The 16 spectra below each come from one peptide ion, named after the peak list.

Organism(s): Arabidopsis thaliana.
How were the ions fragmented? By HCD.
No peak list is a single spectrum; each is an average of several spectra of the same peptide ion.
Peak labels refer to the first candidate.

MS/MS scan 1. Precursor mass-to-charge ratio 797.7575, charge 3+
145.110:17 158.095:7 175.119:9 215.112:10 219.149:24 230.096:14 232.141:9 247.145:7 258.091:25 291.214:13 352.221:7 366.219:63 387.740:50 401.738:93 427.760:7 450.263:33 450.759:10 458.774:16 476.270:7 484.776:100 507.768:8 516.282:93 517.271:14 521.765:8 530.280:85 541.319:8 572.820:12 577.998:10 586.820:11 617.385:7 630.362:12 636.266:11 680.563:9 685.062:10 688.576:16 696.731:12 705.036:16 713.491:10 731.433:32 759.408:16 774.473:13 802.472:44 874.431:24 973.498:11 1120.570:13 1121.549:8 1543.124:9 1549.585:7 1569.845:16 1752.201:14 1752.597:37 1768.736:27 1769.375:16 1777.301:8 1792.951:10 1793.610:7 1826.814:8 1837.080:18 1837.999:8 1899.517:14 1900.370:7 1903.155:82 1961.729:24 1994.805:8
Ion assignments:
175.119 y1 +R
232.141 y2 +G
517.271 y5 +DAV
630.362 y6 +I
759.408 y7 +E
874.431 y8 +D
973.498 y9 +V
1120.570 y10 +F
617.385 b3 +[+144.1021]-AK[+144.1021]E
731.433 b4 +N
366.219 b4++
802.472 b5 +A
401.738 b5++
450.263 b6++ +P
530.280 b7++ +C[+57.0215]
586.820 b8++ +I
158.095 y1-NH3
215.112 y2-NH3
521.765 b7-NH3++
774.473 a5
145.110 intact tag
450.759 b6++ isotope
Suggested sequence: [+144.1021]-AK[+144.1021]ENAPC[+57.0215]IVFVDEIDAVGR
Reliability: very high
Close rivals: none in contention

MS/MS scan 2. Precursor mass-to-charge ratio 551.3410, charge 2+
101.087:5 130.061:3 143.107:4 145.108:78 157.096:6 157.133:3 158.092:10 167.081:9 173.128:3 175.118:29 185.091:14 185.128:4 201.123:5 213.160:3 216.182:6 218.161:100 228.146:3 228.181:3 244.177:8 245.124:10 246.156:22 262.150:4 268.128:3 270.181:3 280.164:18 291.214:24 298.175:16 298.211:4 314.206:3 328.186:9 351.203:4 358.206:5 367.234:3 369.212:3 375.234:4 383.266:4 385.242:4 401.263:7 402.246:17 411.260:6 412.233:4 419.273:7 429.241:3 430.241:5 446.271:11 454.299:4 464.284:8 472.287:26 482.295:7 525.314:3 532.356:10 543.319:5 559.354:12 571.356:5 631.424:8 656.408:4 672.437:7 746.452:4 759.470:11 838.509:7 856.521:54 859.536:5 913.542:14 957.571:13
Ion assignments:
175.118 y1 +R
262.150 y2 +S
375.234 y3 +L
446.271 y4 +A
559.354 y5 +L
672.437 y6 +I
759.470 y7 +S
856.521 y8 +P
246.156 b1 +[+144.1021]-T
430.241 b3 +PS
543.319 b4 +I
656.408 b5 +L
158.092 y1-NH3
245.124 y2-NH3
358.206 y3-NH3
429.241 y4-NH3
838.509 y8-H2O
412.233 b3-H2O
525.314 b4-H2O
218.161 a1
402.246 a3
157.096 internal PS-CO
157.133 internal LA-CO
167.081 internal PS-H2O
173.128 internal SI-CO
185.091 internal PS
185.128 internal LA
201.123 internal SI
280.164 internal PSI-H2O
298.175 internal PSI
298.211 internal ILA
314.206 internal SIL
385.242 internal SILA
411.260 internal PSIL
482.295 internal PSILA
145.108 intact tag
Suggested sequence: [+144.1021]-TPSILALSR
Reliability: very high
Close rivals: none in contention

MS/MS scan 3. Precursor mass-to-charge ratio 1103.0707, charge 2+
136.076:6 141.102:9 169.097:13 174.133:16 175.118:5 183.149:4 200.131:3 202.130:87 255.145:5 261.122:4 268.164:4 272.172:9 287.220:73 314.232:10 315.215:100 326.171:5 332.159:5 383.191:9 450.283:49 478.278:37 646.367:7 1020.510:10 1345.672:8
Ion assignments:
175.118 y1 +R
272.172 y2 +P
1020.510 y9
1345.672 y12 +PLD
202.130 b1 +[+144.1021]-G
315.215 b2 +I
478.278 b3 +Y
646.367 b5 +PA
255.145 y2-NH3
174.133 a1
287.220 a2
450.283 a3
141.102 internal PA-CO
169.097 internal PA
261.122 internal YP
268.164 internal PAV
326.171 internal DPL
332.159 internal YPA
383.191 internal PAVD
136.076 immonium Y
Suggested sequence: [+144.1021]-GIYPAVDPLDSTSTMLQPR
Reliability: high
Close rivals: none in contention

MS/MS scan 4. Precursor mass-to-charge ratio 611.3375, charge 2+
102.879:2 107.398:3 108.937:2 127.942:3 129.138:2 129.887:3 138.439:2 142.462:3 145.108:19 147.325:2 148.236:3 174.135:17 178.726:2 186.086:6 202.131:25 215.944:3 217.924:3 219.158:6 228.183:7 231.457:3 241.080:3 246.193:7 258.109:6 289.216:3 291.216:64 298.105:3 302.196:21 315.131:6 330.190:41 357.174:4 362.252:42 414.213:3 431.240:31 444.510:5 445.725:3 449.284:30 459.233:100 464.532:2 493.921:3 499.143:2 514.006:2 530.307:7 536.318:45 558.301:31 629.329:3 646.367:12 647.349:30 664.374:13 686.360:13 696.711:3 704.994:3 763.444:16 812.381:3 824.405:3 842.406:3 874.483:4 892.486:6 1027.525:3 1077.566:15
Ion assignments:
291.216 y1 +K[+144.1021]
362.252 y2 +A
449.284 y3 +S
536.318 y4 +S
664.374 y5 +Q
763.444 y6 +V
892.486 y7 +E
202.131 b1 +[+144.1021]-G
330.190 b2 +Q
459.233 b3 +E
558.301 b4 +V
686.360 b5 +Q
646.367 y5-H2O
647.349 y5-NH3
874.483 y7-H2O
842.406 b7-H2O
174.135 a1
302.196 a2
431.240 a3
530.307 a4
258.109 internal QE
357.174 internal QEV
145.108 intact tag
Suggested sequence: [+144.1021]-GQEVQSSAK[+144.1021]
Reliability: very high
Close rivals: none in contention

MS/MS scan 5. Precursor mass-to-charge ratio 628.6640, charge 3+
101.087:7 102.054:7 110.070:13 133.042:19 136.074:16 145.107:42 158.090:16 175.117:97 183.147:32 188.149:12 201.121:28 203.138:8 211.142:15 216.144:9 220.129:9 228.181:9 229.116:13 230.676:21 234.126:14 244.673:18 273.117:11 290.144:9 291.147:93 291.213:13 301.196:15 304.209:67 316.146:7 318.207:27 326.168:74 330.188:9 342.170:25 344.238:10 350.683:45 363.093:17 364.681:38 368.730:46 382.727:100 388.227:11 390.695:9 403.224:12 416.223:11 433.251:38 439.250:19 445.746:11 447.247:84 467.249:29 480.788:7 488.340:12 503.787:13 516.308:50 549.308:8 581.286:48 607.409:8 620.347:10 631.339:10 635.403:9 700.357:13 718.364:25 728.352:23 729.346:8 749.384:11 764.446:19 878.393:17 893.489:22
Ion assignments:
175.117 y1 +R
290.144 y2 +D
403.224 y3 +L
516.308 y4 +L
631.339 y5 +D
718.364 y6 +S
878.393 y7 +C[+57.0215]
216.144 b1 +[+144.1021]-A
488.340 b2 +K[+144.1021]
244.673 b2++
635.403 b3 +F
318.207 b3++
764.446 b4 +E
382.727 b4++
893.489 b5 +E
447.247 b5++
503.787 b6++ +L
158.090 y1-NH3
273.117 y2-NH3
700.357 y6-H2O
350.683 y6-H2O++
188.149 a1
607.409 a3
201.121 internal DL-CO
229.116 internal DL
316.146 internal SDL
363.093 internal C[+57.0215]SD
549.308 internal K[+144.1021]FE
102.054 immonium E
133.042 immonium C(cam)
145.107 intact tag
Suggested sequence: [+144.1021]-AK[+144.1021]FEELC[+57.0215]SDLLDR
Reliability: very high
Close rivals: none in contention

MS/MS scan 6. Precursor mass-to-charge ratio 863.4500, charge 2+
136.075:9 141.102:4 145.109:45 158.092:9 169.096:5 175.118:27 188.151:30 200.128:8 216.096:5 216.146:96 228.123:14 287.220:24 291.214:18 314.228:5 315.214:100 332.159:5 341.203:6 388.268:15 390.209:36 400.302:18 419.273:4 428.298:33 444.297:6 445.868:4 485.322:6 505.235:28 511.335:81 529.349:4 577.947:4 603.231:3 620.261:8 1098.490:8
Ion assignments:
175.118 y1 +R
390.209 y3 +SQ
505.235 y4 +D
620.261 y5 +N[+0.9840]
1098.490 y9
216.146 b1 +[+144.1021]-A
315.214 b2 +V
428.298 b3 +I
529.349 b4 +T
158.092 y1-NH3
603.231 y5-NH3
511.335 b4-H2O
188.151 a1
287.220 a2
400.302 a3
141.102 internal PA-CO
169.096 internal PA
216.096 internal SQ
332.159 internal PAY
136.075 immonium Y
145.109 intact tag
Suggested sequence: [+144.1021]-AVITVPAYFN[+0.9840]DSQR
Reliability: very high
Close rivals: none in contention

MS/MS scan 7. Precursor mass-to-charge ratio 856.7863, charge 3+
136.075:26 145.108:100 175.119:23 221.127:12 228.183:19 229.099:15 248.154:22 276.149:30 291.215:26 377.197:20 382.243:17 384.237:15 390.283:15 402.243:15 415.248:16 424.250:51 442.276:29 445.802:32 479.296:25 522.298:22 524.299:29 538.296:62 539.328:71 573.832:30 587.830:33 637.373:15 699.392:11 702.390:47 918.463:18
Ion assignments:
175.119 y1 +R
442.276 y4 +PLG
539.328 y5 +P
702.390 y6 +Y
918.463 y8 +SE
276.149 b1 +[+144.1021]-M
377.197 b2 +T
424.250 b5++ +PTK[+144.1021]
538.296 b7++ +PM
587.830 b8++ +V
522.298 y5-NH3
415.248 b5-H2O++
248.154 a1
229.099 internal PM
699.392 internal PTK[+144.1021]PM
136.075 immonium Y
145.108 intact tag
Suggested sequence: [+144.1021]-MTPTK[+144.1021]PMVVETFSEYPPLGR
Reliability: very high
Close rivals: none in contention

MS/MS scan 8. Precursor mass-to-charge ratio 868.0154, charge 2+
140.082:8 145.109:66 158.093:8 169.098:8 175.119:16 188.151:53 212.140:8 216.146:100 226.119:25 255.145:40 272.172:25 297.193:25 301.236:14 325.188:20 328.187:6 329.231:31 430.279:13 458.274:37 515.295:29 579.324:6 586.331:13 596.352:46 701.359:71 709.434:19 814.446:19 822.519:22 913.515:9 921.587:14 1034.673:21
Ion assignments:
175.119 y1 +R
272.172 y2 +P
596.352 y6
709.434 y7 +I
822.519 y8 +I
921.587 y9 +V
1034.673 y10 +L
216.146 b1 +[+144.1021]-A
329.231 b2 +L
458.274 b3 +E
515.295 b4 +G
586.331 b5 +A
701.359 b6 +D
814.446 b7 +L
913.515 b8 +V
158.093 y1-NH3
255.145 y2-NH3
579.324 y6-NH3
188.151 a1
301.236 a2
430.279 a3
169.098 internal PA
226.119 internal PAG
325.188 internal PAGV
328.187 internal DLV
145.109 intact tag
Suggested sequence: [+144.1021]-ALEGADLVIIPAGVPR
Reliability: very high
Close rivals: none in contention

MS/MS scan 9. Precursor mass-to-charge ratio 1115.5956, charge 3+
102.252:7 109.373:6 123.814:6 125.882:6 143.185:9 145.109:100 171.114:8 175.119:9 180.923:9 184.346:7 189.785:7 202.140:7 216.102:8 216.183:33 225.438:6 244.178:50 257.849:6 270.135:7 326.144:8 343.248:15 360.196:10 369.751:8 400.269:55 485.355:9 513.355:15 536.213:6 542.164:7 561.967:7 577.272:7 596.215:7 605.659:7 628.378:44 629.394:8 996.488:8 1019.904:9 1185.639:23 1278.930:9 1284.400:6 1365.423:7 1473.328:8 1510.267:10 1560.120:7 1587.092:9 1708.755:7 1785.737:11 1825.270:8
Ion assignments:
175.119 y1 +R
360.196 y3 +GQ
1185.639 y11
244.178 b1 +[+144.1021]-V
343.248 b2 +V
400.269 b3 +G
513.355 b4 +I
628.378 b5 +D
216.183 a1
485.355 a4
171.114 internal GI
216.102 internal TN
145.109 intact tag
Suggested sequence: [+144.1021]-VVGIDLGTTNSAVAAMEGGK[+144.1021]PTIVTNAEGQR
Reliability: high
Close rivals: none in contention

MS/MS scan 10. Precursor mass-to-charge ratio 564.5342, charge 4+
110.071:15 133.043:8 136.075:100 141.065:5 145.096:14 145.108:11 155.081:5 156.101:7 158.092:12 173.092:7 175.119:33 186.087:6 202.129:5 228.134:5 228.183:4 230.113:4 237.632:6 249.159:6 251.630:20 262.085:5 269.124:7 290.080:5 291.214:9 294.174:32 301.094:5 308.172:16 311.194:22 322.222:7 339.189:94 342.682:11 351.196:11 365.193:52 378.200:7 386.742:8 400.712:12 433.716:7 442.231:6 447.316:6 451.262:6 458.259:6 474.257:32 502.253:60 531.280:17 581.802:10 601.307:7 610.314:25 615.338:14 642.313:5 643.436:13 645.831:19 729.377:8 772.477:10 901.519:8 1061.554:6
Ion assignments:
175.119 y1 +R
447.316 y2 +K[+144.1021]
642.313 y9++
202.129 b1 +[+144.1021]-G
339.189 b2 +H
502.253 b3 +Y
251.630 b3++
615.338 b4 +L
308.172 b4++
729.377 b5 +N
365.193 b5++
400.712 b6++ +A
158.092 y1-NH3
643.436 y4-CH4SO
772.477 y5-CH4SO
901.519 y6-CH4SO
1061.554 y7-CH4SO
610.314 y9-CH4SO++
442.231 b7-H2O++
311.194 a2
474.257 a3
145.096 internal AT-CO
155.081 internal AT-H2O
173.092 internal AT
186.087 internal NA
228.134 internal LN
230.113 internal TAG
262.085 internal TC[+57.0215]
290.080 internal C[+57.0215]E
110.071 immonium H
133.043 immonium C(cam)
136.075 immonium Y
145.108 intact tag
Suggested sequence: [+144.1021]-GHYLNATAGTC[+57.0215]EEM[+15.9949]IK[+144.1021]R
Reliability: very high
Close rivals: none in contention

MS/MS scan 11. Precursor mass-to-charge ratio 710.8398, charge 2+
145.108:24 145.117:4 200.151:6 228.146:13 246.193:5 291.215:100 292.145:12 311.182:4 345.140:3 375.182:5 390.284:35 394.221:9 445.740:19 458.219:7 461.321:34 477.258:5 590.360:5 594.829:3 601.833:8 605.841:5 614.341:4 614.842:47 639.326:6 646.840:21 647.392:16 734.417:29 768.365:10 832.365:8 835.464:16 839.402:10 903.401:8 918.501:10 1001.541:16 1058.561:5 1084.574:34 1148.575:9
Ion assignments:
291.215 y1 +K[+144.1021]
390.284 y2 +V
461.321 y3 +A
590.360 y4 +E
734.417 y6 +SG
835.464 y7 +T
292.145 b1 +[+144.1021]-M[+15.9949]
918.501 y8-CH4SO
375.182 b2-CH4SO
345.140 internal SGEA
145.108 intact tag
Suggested sequence: [+144.1021]-M[+15.9949]M[+15.9949]M[+15.9949]TSGEAVK[+144.1021]
Reliability: very high
Close rivals: none in contention

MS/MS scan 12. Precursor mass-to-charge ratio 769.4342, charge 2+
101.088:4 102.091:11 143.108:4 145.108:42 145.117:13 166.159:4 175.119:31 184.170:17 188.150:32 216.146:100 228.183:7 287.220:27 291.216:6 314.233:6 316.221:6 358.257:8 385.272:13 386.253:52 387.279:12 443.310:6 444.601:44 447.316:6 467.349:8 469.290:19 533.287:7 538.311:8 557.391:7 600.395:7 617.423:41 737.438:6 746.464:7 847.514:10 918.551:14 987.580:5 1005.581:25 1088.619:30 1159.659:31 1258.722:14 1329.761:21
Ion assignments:
175.119 y1 +R
447.316 y2 +K[+144.1021]
617.423 y4 +GL
746.464 y5 +E
847.514 y6 +T
918.551 y7 +A
1005.581 y8 +S
216.146 b1 +[+144.1021]-A
386.253 b3 +VA
533.287 b4 +M[+15.9949]
600.395 y4-NH3
987.580 y8-H2O
1088.619 y9-CH4SO
1159.659 y10-CH4SO
1258.722 y11-CH4SO
469.290 b4-CH4SO
188.150 a1
287.220 a2
358.257 a3
737.438 prec-CH4SO++
443.310 internal GLK[+144.1021]
145.108 intact tag
Suggested sequence: [+144.1021]-AVAM[+15.9949]SATEGLK[+144.1021]R
Reliability: very high
Close rivals: none in contention

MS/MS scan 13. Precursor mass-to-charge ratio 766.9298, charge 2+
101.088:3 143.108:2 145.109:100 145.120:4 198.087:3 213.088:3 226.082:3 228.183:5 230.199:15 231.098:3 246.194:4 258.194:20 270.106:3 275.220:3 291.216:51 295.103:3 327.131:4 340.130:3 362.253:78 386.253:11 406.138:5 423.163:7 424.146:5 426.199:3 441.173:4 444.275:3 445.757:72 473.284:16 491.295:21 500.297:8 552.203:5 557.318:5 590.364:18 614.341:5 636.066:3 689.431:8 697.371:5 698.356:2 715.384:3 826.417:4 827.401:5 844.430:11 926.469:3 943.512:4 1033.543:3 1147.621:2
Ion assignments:
291.216 y1 +K[+144.1021]
362.253 y2 +A
491.295 y3 +E
590.364 y4 +V
689.431 y5 +V
1147.621 y10
258.194 b1 +[+144.1021]-I
386.253 b2 +Q
500.297 b3 +N
557.318 b4 +G
614.341 b5 +G
715.384 b6 +T
844.430 b7 +E
473.284 y3-H2O
697.371 b6-H2O
698.356 b6-NH3
826.417 b7-H2O
827.401 b7-NH3
926.469 b8-NH3
230.199 a1
213.088 internal TE-H2O
231.098 internal TE
145.109 intact tag
Suggested sequence: [+144.1021]-IQNGGTEVVEAK[+144.1021]
Reliability: very high
Close rivals: none in contention

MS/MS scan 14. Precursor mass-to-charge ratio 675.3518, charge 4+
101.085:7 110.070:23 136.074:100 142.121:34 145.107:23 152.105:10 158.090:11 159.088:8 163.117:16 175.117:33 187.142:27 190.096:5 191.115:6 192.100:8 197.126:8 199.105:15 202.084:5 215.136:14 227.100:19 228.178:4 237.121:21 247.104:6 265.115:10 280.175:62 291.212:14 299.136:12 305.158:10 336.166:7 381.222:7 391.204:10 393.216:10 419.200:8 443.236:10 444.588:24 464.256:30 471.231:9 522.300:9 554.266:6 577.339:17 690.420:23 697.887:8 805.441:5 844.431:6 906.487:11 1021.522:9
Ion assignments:
175.117 y1 +R
393.216 y3 +AF
464.256 y4 +A
577.339 y5 +L
690.420 y6 +I
805.441 y7 +D
906.487 y8 +T
1021.522 y9 +D
697.887 y11++ +TK[+144.1021]
522.300 b3 +[+144.1021]-LTY
158.090 y1-NH3
305.158 y2-NH3
136.074 immonium Y
145.107 intact tag
Suggested sequence: [+144.1021]-LTYYTPEYETK[+144.1021]DTDILAAFR
Reliability: very high
Close rivals: none in contention

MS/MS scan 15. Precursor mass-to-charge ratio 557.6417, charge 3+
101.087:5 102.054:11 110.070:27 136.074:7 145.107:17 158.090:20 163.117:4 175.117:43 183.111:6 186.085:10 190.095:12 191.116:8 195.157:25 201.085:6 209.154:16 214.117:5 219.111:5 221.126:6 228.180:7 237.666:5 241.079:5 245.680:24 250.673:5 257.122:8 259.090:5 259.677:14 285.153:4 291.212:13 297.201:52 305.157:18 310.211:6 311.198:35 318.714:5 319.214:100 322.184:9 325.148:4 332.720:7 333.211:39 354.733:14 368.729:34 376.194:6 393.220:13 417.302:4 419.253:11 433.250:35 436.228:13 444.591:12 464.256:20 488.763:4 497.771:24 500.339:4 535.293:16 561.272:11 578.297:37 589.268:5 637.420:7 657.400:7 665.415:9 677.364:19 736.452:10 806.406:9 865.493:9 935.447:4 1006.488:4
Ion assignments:
175.117 y1 +R
322.184 y2 +F
393.220 y3 +A
464.256 y4 +A
578.297 y5 +N
677.364 y6 +V
806.406 y7 +E
935.447 y8 +E
1006.488 y9 +A
417.302 b1 +[+144.1021]-K[+144.1021]
209.154 b1++
259.677 b2++ +T
665.415 b3 +F
333.211 b3++
736.452 b4 +A
368.729 b4++
865.493 b5 +E
433.250 b5++
497.771 b6++ +E
158.090 y1-NH3
305.157 y2-NH3
376.194 y3-NH3
561.272 y5-NH3
500.339 b2-H2O
250.673 b2-H2O++
488.763 b6-H2O++
637.420 a3
186.085 internal NA
191.116 internal FA-CO
201.085 internal AE
214.117 internal VN
219.111 internal FA
241.079 internal EE-H2O
257.122 internal NAA
259.090 internal EE
285.153 internal VNA
102.054 immonium E
145.107 intact tag
Suggested sequence: [+144.1021]-K[+144.1021]TFAEEVNAAFR
Reliability: very high
Close rivals: none in contention

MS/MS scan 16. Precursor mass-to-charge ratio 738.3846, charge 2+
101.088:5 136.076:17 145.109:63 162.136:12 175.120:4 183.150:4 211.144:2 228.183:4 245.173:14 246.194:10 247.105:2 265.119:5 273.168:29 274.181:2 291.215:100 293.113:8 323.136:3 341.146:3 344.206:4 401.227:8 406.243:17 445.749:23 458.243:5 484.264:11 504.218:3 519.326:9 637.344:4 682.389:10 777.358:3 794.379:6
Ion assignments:
291.215 y1 +K[+144.1021]
406.243 y2 +D
519.326 y3 +L
682.389 y4 +Y
273.168 b1 +[+144.1021]-Q
344.206 b2 +A
401.227 b3 +G
794.379 b6 +TYE
484.264 b4-H2O
777.358 b6-NH3
245.173 a1
247.105 internal TY-H2O
265.119 internal TY
293.113 internal YE
136.076 immonium Y
145.109 intact tag
Suggested sequence: [+144.1021]-QAGTYEYLDK[+144.1021]
Reliability: very high
Close rivals: none in contention